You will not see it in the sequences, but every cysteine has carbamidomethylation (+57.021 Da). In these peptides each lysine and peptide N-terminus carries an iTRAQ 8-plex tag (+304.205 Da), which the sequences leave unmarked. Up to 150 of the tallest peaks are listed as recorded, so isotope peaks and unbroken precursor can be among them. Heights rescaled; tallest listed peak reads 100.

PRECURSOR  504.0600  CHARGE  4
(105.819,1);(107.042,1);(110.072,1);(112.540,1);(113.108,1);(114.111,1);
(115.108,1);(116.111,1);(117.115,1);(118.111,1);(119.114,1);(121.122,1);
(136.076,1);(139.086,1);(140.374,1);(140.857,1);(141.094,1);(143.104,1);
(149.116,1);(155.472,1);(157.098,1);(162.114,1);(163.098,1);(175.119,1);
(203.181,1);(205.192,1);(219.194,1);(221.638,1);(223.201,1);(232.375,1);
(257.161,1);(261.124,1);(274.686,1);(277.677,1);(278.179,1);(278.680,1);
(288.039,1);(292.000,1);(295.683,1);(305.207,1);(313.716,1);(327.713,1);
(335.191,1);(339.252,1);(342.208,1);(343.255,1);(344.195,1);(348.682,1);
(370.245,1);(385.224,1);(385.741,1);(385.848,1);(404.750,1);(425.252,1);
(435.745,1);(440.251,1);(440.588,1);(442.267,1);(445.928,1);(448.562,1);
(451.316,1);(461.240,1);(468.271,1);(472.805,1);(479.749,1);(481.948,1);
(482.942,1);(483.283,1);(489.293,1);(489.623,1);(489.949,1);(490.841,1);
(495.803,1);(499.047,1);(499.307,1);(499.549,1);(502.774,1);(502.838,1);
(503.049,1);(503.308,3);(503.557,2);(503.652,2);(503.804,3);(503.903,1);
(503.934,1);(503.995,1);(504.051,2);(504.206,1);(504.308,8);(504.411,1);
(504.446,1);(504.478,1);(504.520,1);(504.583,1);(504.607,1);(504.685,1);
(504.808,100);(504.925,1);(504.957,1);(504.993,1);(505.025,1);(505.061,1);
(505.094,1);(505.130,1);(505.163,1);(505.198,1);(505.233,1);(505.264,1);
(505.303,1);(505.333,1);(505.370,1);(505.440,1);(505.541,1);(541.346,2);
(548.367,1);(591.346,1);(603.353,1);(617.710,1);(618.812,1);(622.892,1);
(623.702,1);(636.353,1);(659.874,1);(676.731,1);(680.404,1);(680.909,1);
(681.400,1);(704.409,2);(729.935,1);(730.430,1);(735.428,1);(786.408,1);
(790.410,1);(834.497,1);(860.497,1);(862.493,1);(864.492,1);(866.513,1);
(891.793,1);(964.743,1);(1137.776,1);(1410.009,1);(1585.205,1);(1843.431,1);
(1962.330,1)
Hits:
1. HLVDTYKPK: very high, 99%
Monoisotopic mass: 2012.2187 Da
Share of listed intensity explained: 6%
Backbone bonds with an ion: 8 of 8
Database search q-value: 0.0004
Source protein: Acyl-CoA dehydrogenase/oxidase N-terminal domain-containing protein (PTTT1_LOCUS48436, A0A8J9SFM7)
Location: 58-66
Protein's organism: Phaeodactylum tricornutum
Stretches of unproven order: none
Labelled peaks:
110.07  imm H
113.11  reporter
114.11  reporter
115.11  reporter
116.11  reporter
117.12  reporter
118.11  reporter
119.11  reporter
121.12  reporter
136.08  imm Y
221.64  b1++
274.69  y2++
278.18  b2++
278.68  b2++ iso1
327.71  b3++
385.22  b4++
435.75  b5++
442.27  b1
451.32  y1
489.29  b7+++
489.62  b7+++ iso1
490.84  y3++
499.55  precursor-H2O++++
548.37  y2
622.89  y5++
680.40  y6++
680.91  y6++ iso1
729.94  y7++
730.43  y7++ iso1

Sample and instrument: Species of origin: Phaeodactylum tricornutum. The sample: material: cells. Protease for the digest: trypsin. The mass spectrometer used for acquisition was LTQ Orbitrap Velos.